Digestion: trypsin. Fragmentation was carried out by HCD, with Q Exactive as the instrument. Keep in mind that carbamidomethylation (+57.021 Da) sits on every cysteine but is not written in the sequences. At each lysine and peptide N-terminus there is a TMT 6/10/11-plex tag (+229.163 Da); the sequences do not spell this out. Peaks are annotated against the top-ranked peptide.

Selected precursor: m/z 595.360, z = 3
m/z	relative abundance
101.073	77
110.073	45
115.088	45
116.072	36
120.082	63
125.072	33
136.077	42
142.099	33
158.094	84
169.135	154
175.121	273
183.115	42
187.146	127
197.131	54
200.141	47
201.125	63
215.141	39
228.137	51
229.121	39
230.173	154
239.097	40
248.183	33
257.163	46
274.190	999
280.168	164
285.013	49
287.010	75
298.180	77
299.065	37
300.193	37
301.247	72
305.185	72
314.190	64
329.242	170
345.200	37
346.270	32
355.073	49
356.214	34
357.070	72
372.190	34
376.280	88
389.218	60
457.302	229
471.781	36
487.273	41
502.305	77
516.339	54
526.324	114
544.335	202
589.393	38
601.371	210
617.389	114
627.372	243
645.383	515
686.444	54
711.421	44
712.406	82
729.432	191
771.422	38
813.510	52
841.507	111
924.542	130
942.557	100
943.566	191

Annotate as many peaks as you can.
101.073  immonium Q
158.094  y(1)-NH3
169.135  internal PV-CO
175.121  y(1)
183.115  internal VT-H2O
187.146  internal TI-CO
197.131  internal PV
200.141  internal QV-CO
201.125  internal VT
215.141  internal TI
228.137  internal QV
229.121  internal ID
230.173  tag ion
257.163  y(2)-NH3
274.190  y(2)
280.168  internal TPV-H2O
298.180  internal TPV
301.247  a(1)
329.242  b(1)
356.214  y(6)-H2O^2+
372.190  y(3)-NH3
389.218  y(3)
457.302  b(2)
502.305  y(4)
516.339  a(3)
526.324  b(3)-H2O
544.335  b(3)
601.371  y(5)
617.389  a(4)
627.372  b(4)-H2O
645.383  b(4)
711.421  y(6)-H2O
712.406  y(6)-NH3
729.432  y(6)
813.510  a(6)
841.507  b(6)
924.542  b(7)-H2O
942.557  b(7)
943.566  y(8)

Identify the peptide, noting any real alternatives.
VQSTPVTIQVIDVR
Certainty: 99%
Alternative assignments: none close

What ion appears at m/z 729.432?
m/z 729.432 corresponds to y(6), i.e. the last 6 residues (QVIDVR), charge 1+.

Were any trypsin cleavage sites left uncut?
No site was missed.

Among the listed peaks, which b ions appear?
b1, b2, b3, b4, b6 and b7.